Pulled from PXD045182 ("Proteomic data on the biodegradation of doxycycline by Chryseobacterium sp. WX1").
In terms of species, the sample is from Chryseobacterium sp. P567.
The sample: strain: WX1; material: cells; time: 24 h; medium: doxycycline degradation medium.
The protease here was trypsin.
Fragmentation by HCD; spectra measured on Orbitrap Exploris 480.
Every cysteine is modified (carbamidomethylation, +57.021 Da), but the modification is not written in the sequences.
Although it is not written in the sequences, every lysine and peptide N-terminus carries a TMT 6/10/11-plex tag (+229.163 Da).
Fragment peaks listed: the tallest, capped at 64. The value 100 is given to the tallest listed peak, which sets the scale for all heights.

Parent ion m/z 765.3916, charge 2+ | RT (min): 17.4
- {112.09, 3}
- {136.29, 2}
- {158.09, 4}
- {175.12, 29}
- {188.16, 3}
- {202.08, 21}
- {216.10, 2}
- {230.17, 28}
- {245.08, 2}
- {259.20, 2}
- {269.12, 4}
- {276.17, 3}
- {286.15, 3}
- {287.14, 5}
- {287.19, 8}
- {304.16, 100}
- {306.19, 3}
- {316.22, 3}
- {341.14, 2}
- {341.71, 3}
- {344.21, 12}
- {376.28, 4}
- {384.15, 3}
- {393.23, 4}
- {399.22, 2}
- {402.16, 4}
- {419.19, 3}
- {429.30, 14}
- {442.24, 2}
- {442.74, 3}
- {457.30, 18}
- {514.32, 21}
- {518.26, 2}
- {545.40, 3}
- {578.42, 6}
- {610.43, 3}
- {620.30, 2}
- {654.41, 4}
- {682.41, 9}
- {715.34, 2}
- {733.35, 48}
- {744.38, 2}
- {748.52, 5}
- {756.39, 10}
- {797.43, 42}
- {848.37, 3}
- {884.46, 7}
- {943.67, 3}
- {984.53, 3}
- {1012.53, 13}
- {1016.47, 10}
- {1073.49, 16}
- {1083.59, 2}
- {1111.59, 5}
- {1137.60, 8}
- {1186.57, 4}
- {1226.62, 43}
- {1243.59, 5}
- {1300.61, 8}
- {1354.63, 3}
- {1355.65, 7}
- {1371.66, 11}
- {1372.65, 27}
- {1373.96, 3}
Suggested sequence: GGLGPADSQVDER
Reliability: very high
Other contenders: nothing close
Mods: only the fixed ones
Formula: C60[13C]4H105N18[15N]O24
Theoretical neutral mass: 1528.7684 Da
Precursor mass error: +0.1 ppm
Explained intensity: 78%
Backbone bonds with an ion: 11 of 12
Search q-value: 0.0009
Measured neutral mass: 1528.769 Da
Peptide ends: one end was not made by the enzyme
Stretches of unproven order: P5-A6
Ion assignments: y1 (175.12) | y2 (304.16) | y3 (419.19) | y4 (518.26) | y6 (733.35) | y7 (848.37) | y9 (1016.47) | y10 (1073.49) | y11 (1186.57) | y12 (1243.59) | b1 (287.19) | b2 (344.21) | b3 (457.30) | b4 (514.32) | b6 (682.41) | b7 (797.43) | b8 (884.46) | b9 (1012.53) | b10 (1111.59) | b11 (1226.62) | b12 (1355.65) | y1-NH3 (158.09) | y2-H2O (286.15) | y2-NH3 (287.14) | y3-NH3 (402.16) | y6-H2O (715.34) | a1 (259.20) | a2 (316.22) | a3 (429.30) | a6 (654.41) | a9 (984.53) | prec-H2O++ (756.39) | internal SQ (216.10) | internal DE (245.08) | internal GPAD (341.14) | immonium R-NH3 (112.09) | whole tag (230.17)